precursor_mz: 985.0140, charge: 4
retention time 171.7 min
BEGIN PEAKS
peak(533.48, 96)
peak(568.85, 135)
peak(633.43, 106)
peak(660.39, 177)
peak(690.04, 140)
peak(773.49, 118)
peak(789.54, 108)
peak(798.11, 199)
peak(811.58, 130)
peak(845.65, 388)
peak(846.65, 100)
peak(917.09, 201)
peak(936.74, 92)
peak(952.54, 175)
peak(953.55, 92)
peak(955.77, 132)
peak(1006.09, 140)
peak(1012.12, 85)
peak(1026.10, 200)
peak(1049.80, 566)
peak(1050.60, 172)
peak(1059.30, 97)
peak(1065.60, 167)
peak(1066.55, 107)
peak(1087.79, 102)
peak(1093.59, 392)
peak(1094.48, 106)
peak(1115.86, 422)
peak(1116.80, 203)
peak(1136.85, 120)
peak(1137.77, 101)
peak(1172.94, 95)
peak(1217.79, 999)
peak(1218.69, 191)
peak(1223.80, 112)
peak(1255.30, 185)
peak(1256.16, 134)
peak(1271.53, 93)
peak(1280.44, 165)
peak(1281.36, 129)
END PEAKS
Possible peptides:
1) (+304.21)-QAFDDAIAELDTLNEDSYK(+304.21)DSTLIMQLLR	0.90
Elemental formula: C160[13C]14H280N38[15N]4O58S
Matched intensity: 31%
Backbone bonds with an ion: 8 of 28
Source protein: 14-3-3 protein eta (YWHAH, Q04917)
Position in protein: 199-227
Species: Homo sapiens
Order not shown by the fragments: Q1-A6, A8-L10, D11-L13, N14-D16, S17-Y18, K19-L23, M25-R29
Interpreted peaks: 633.43 b3-H2O+; 660.39 y5+; 773.49 y6+; 811.58 y11++; 936.74 y13++; 952.54 b6+; 953.55 b6+ isotope; 1049.80 y15-H2O++; 1065.60 b7+; 1066.55 b7+ isotope; 1115.86 y16++; 1280.44 y19++

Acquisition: Biological source: Homo sapiens. enzyme=trypsin. Fragmentation = CID. Fragment masses are of low resolution, good to about 0.5 m/z.